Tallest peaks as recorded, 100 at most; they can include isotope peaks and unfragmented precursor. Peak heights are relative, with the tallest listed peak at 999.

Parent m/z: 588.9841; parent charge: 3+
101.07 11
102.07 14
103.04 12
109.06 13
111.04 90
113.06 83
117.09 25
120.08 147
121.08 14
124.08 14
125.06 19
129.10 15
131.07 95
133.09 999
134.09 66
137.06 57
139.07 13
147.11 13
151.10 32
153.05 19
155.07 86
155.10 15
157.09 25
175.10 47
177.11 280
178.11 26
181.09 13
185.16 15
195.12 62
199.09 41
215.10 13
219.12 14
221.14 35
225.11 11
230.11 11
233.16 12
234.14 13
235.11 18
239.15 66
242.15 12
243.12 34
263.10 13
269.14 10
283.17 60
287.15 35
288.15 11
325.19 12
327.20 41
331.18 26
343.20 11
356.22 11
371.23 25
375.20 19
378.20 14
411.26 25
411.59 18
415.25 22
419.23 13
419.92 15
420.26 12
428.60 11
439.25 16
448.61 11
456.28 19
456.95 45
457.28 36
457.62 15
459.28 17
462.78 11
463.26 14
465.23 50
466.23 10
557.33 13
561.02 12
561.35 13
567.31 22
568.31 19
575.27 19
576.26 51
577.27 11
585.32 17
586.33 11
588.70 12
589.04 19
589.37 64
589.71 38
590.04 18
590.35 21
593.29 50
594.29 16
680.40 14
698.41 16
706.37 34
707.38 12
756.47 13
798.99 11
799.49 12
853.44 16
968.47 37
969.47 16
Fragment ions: 147.11 y1 +K | 234.14 y2 +S | 378.20 y4 +GS | 465.23 y5 +S | 593.29 y6 +Q | 706.37 y7 +I | 853.44 y8 +F | 968.47 y9 +D | 230.11 b2 +QT | 343.20 b3 +L | 456.28 b4 +L | 585.32 b5 +E | 698.41 b6 +L | 129.10 y1-H2O | 109.06 y2-NH3++ | 575.27 y6-H2O | 576.26 y6-NH3 | 288.15 y6-H2O++ | 325.19 b3-H2O | 439.25 b4-NH3 | 567.31 b5-H2O | 568.31 b5-NH3 | 680.40 b6-H2O | 101.07 a1 | 120.08 Imm-F | 121.08 Imm-F 13C | 466.23 y5 13C | 577.27 y6-NH3 13C | 586.33 b5 13C | 594.29 y6 13C | 707.38 y7 13C | 969.47 y9 13C
Rank 1: QTLLELVDFIQSGSSK
Confidence in the match: secure
Chemical formula: C78H129N19O27 | Calculated monoisotopic mass: 1763.9305 Da | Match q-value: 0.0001 | Protein match: Serine/threonine protein phosphatase 2A 57 kDa regulatory subunit B' beta isoform (B'BETA, O04376) | Observed mass: 1763.930 Da | Residues whose order the peaks leave open: Q1-T2, G13-S14

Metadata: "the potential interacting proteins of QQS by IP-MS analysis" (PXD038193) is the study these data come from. Sample organism: Arabidopsis thaliana. Conditions of this sample: material: anthers; time: flower stage 12-15; genotype: wild type; extract: anti-FLAG immunoprecipitation. Protein digestion was performed with trypsin. For these measurements the instrument was LTQ and fragmentation was done by HCD.